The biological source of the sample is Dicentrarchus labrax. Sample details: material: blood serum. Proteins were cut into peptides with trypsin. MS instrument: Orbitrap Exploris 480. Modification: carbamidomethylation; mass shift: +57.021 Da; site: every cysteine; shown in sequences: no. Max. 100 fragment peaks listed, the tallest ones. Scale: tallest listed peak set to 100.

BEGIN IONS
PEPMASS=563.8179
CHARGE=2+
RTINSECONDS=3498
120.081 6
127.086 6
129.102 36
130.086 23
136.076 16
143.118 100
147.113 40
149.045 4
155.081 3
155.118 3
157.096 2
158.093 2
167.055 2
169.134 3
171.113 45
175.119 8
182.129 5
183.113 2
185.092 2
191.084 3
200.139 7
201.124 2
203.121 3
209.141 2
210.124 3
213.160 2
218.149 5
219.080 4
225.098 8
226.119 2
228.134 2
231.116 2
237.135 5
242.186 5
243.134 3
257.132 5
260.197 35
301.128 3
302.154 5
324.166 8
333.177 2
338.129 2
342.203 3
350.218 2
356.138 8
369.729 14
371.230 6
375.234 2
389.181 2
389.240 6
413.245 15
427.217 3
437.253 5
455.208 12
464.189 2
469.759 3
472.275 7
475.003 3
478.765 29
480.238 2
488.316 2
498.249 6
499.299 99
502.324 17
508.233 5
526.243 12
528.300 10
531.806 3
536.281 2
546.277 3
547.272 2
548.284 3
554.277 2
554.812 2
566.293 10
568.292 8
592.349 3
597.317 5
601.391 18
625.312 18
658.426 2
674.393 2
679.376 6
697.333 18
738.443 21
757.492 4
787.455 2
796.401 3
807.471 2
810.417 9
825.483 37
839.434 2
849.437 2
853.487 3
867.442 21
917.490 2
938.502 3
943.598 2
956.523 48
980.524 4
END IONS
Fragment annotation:
| m/z | ion |
|---|---|
| 147.113 | y1 +K |
| 260.197 | y2 +L |
| 389.240 | y3 +E |
| 502.324 | y4 +I |
| 601.391 | y5 +V |
| 369.729 | y6^2 +H |
| 825.483 | y7 +S |
| 413.245 | y7^2 |
| 956.523 | y8 +M |
| 478.765 | y8^2 |
| 528.300 | y9^2 +V |
| 171.113 | b2 +AV |
| 302.154 | b3 +M |
| 389.181 | b4 +S |
| 526.243 | b5 +H |
| 625.312 | b6 +V |
| 867.442 | b8 +IE |
| 980.524 | b9 +L |
| 129.102 | y1-H2O |
| 130.086 | y1-NH3 |
| 242.186 | y2-H2O |
| 371.230 | y3-H2O |
| 807.471 | y7-H2O |
| 469.759 | y8-H2O^2 |
| 508.233 | b5-H2O |
| 143.118 | a2 |
| 498.249 | a5 |
| 597.317 | a6 |
| 554.812 | p-H2O^2 |
| 191.084 | internal MS-CO |
| 203.121 | internal VM-CO |
| 209.141 | internal HV-CO |
| 213.160 | internal VI |
| 219.080 | internal MS |
| 225.098 | internal SH |
| 231.116 | internal VM |
| 237.135 | internal HV |
| 243.134 | internal IE |
| 324.166 | internal SHV |
| 338.129 | internal MSH-H2O |
| 342.203 | internal VIE |
| 350.218 | internal HVI |
| 356.138 | internal MSH |
| 437.253 | internal SHVI |
| 455.208 | internal VMSH |
Candidates, best first:
1. AVMSHVIELK | 99%
PTMs: none
Share of listed intensity explained: 66%
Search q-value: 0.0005
Protein match: Serpin peptidase inhibitor, clade G (C1 inhibitor), member 1 (serping1, A0A8C4IUI1)
Location: 431-440
Cleavage: one end was not made by the enzyme
Stretches of unproven order: none